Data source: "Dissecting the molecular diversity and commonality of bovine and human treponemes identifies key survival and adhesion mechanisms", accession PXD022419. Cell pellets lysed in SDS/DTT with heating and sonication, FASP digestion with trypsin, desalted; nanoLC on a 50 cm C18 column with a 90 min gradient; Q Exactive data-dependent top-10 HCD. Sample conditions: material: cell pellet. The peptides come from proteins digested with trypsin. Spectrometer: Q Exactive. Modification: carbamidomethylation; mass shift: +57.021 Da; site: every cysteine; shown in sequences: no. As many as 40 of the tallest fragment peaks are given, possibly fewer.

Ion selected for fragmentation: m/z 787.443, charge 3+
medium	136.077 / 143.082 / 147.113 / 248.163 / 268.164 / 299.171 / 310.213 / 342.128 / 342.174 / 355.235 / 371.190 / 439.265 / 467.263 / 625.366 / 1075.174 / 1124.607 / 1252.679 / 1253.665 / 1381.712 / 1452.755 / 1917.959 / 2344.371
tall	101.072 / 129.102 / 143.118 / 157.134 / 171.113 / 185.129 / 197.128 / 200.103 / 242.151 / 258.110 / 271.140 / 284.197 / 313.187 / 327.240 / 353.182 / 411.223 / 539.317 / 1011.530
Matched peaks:
  242.151 internal-GIA
  171.113 b2
  313.187 internal-QAL
  271.140 internal-AAQ
  129.102 y1-H2O
  539.317 y4
  1011.530 y8
  143.118 a2
  327.240 a4
  101.072 Q immonium
  258.110 internal-AEG
  284.197 b3
  411.223 y3
  1452.755 y13
  1124.607 y9
  147.113 y1
  1252.679 y11
  248.163 y2
  355.235 b4
  1381.712 y12
  342.174 internal-AAQA
  136.077 Y immonium
  625.366 b7
  371.190 internal-GLAE
Top candidate: IGIAAQALGLAEGAIEETIKYTK 99%
Formula: C106H178N26O34
Monoisotopic mass: 2359.2999 Da
Cleavages seen: 13 of 22
From protein: Cyclohex-1-ene-1-carbonyl-CoA dehydrogenase (HMPREF9195_00088, A0AA87THK4)
Residues: 249-271